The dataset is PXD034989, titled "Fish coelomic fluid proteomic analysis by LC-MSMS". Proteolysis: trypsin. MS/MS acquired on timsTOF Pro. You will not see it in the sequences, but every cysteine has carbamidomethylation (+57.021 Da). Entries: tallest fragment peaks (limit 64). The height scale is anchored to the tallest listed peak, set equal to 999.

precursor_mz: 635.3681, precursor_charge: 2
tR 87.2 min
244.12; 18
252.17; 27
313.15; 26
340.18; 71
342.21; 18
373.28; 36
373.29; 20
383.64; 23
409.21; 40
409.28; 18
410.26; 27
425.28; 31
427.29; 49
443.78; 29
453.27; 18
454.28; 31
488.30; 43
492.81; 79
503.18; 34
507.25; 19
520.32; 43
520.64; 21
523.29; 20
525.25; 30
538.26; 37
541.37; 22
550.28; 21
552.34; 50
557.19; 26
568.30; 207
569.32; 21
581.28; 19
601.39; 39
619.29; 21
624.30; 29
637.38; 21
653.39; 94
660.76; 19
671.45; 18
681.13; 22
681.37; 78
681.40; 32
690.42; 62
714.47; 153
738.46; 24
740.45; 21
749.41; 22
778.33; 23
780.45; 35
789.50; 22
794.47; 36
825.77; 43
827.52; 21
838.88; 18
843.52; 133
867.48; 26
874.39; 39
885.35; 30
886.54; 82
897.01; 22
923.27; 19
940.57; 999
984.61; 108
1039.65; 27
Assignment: ETVPELLDILK
Estimated probability: 99%
Mods: none
Elemental formula: C58H100N12O19
Cleavages seen: 7 of 10
Source protein: Apolipoprotein D (apoda.2, A0A8C1PAZ2)
Order not fixed by the main ion series: E1-T2, I9-K11
Assigned peaks:
- 340.18: int. PEL
- 373.28: y3
- 409.21: b4-H2O
- 453.27: int. PELL
- 488.30: y4
- 520.32: y9++
- 568.30: int. PELLD
- 601.39: y5
- 714.47: y6
- 843.52: y7
- 940.57: y8
- 1039.65: y9